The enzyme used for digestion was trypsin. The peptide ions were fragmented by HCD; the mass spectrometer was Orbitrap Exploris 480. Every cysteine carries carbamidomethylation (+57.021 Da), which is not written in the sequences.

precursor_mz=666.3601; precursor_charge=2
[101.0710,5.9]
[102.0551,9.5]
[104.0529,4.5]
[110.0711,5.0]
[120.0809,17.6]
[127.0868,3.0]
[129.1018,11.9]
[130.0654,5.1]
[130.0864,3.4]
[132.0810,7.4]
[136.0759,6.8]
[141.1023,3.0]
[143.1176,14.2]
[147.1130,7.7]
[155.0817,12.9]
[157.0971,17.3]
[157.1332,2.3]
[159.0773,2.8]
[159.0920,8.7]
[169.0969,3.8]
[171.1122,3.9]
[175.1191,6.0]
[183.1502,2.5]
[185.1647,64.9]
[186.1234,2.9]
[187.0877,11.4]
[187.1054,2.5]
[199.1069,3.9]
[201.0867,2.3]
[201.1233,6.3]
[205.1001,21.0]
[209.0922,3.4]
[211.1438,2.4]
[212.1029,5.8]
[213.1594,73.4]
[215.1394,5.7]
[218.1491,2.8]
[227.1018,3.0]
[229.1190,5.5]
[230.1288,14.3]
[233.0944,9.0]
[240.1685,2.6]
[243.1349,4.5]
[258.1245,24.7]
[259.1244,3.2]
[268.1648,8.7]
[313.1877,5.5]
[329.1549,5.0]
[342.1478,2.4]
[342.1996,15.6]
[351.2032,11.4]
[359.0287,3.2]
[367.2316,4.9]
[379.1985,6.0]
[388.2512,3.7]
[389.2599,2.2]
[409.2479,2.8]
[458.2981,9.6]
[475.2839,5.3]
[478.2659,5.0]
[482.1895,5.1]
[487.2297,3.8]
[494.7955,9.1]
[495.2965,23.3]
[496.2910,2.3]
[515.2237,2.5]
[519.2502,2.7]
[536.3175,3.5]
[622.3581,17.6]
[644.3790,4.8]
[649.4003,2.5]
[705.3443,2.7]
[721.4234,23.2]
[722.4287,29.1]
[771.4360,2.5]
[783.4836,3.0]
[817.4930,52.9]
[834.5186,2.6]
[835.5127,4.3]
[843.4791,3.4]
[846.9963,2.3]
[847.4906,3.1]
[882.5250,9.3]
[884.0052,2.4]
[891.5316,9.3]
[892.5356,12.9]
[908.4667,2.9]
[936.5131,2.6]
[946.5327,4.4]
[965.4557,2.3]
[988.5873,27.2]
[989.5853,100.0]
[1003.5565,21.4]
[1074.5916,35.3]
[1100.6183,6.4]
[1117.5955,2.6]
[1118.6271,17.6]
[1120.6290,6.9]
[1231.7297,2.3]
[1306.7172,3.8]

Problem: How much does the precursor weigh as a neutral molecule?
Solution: From (m/z − 1.00728) × 2 we get 1330.706 Da.

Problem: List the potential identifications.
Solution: {"AWAGEPALTFLR": 0.99}

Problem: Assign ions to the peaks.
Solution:
  817.4930 y7
  1074.5916 y10
  258.1245 b2
  1003.5565 y9
  120.0809 imm. F
  230.1288 a2
  102.0551 imm. E
  159.0920 imm. W
  175.1191 y1
  329.1549 b3
  946.5327 y8
  487.2297 a5
  536.3175 y4
  409.2479 y7++
  649.4003 y5
  515.2237 b5
Looks chimeric with: VLEPGIVFSGLAK/2 at m/z 665.39, with y1 147.1130, b2 213.1594, y2 218.1491, b3 342.1996, y4 388.2512, y5 475.2839, y6 622.3581, y7 721.4234, y9 891.5316